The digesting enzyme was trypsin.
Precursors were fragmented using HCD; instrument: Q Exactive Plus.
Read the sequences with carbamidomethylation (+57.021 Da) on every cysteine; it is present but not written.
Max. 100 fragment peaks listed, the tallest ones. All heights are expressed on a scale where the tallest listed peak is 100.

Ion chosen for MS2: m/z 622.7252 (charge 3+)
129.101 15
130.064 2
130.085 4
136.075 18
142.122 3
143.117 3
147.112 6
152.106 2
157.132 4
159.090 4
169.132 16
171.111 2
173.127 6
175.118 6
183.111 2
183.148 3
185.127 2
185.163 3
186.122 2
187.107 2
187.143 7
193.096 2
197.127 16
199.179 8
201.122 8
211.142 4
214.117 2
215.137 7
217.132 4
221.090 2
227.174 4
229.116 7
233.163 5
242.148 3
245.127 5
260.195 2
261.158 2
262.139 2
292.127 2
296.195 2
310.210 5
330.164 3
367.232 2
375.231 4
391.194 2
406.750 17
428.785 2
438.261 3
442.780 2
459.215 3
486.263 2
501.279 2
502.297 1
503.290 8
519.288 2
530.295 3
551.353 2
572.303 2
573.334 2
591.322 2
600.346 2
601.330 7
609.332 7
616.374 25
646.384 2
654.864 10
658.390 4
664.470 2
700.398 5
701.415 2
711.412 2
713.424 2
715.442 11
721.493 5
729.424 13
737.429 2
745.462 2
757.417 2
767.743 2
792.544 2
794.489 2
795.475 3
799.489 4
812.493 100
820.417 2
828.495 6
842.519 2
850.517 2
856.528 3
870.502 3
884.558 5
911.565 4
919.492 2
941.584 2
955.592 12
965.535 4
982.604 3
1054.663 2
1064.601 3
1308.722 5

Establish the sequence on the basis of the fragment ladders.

The precursor sits at m/z 622.7252 with charge 3+, so the neutral mass is 1865.154 Da.

y series, reading in from the C-terminus, initial value water plus a proton (19.018):
y1 175.118: +156.100 = R
y3 375.231: +200.113 = a gap that fits L/I + S, or T + V (order open)
y4 503.290: +128.059 = Q
y5 616.374: +113.084 = L/I
y6 715.442: +99.068 = V
y7 812.493: +97.051 = P
y8 911.565: +99.072 = V
y9 982.604: +71.039 = A
From the end of the y ladder to the whole peptide (MH+): 883.56 = residues not identified by this step

In the b series, reading runs from the N-terminus and begins at a proton (1.007):
b2 227.174: +226.167 = tentatively L/I + L/I
b? 664.470: +437.296 = residues not identified by this step
b? 721.493: +57.023 = G
b? 884.558: +163.065 = Y
b? 955.592: +71.034 = A
b? 1054.663: +99.071 = V

Together the steps give {226.167}{437.296}GYAVPVLQ{200.113}R, with each open stretch written as its mass. Each L may be isoleucine.

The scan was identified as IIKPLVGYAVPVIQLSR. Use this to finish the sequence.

226.167 = II (calculated 226.168)
437.296 = KPLV (calculated 437.300)
200.113 = LS (calculated 200.116)
Whole peptide: calculated 1865.150 Da, measured 1865.154.

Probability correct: 99%
Interpreted peaks:
136.075	Y immonium
143.117	int AV-CO
169.132	b3-H2O++
171.111	int AV
173.127	int LS-CO
175.118	y1+
183.111	int LS-H2O
183.148	int PL-CO
193.096	int GY-CO
197.127	int VP
199.179	a2+
201.122	int LS
211.142	int PL
221.090	int GY
227.174	b2+
242.148	int IQ
292.127	int GYA
296.195	int VPV
310.210	int PLV
367.232	int PLVG
375.231	y3+
391.194	int VGYA
406.750	y7++
442.780	b8++
486.263	y4-NH3+
503.290	y4+
530.295	int PLVGY
551.353	int PVIQL
573.334	y10++
601.330	int PLVGYA
616.374	y5+
664.470	b6+
715.442	y6+
721.493	b7+
794.489	y7-H2O+
795.475	y7-NH3+
812.493	y7+
884.558	b8+
911.565	y8+
955.592	b9+
982.604	y9+
1054.663	b10+